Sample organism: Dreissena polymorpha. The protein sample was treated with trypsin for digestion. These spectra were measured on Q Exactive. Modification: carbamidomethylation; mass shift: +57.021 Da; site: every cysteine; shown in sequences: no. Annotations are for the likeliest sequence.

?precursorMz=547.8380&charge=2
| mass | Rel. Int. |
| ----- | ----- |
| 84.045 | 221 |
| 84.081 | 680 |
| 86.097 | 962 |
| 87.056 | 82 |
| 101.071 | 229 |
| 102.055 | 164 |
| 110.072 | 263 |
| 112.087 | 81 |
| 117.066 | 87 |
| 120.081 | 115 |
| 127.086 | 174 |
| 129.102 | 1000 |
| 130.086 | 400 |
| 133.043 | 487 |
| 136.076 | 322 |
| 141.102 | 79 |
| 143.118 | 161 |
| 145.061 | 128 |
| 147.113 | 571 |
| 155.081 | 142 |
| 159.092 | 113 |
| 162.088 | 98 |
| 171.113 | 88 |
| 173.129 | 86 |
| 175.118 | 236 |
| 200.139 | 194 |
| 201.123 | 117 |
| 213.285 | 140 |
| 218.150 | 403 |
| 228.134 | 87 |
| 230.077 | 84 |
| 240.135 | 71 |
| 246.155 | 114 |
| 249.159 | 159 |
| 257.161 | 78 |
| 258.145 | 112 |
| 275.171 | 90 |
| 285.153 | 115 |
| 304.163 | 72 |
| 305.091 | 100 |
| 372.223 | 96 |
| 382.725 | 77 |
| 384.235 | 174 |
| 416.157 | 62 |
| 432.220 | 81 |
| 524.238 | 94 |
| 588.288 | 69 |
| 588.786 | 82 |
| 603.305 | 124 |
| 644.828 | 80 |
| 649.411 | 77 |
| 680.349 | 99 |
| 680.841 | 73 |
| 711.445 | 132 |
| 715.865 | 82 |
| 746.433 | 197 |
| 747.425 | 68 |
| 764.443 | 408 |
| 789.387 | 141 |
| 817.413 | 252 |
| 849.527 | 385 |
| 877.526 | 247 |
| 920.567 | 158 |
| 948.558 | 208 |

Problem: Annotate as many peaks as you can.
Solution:
y1: 147.113
y2: 218.150
y7: 711.445
b2: 228.134
b3: 384.235
b7: 764.443
b7²⁺: 382.725
b8: 877.526
b9: 948.558
y1-H2O: 129.102
y1-NH3: 130.086
y2-NH3: 201.123
y8-H2O: 849.527
b7-H2O: 746.433
a2: 200.139
a9: 920.567
imm. K-NH3: 84.081
imm. L/I: 86.097
imm. N: 87.056
imm. R-NH3: 112.087

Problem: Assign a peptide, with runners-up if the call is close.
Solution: INRPPVSIAK
Chance of being right: 99%

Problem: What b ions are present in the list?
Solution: b2, b3, b7, b8 and b9.

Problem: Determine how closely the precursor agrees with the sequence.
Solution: Theoretical m/z = 547.8377, thus error = +0.6 ppm.

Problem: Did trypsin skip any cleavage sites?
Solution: None.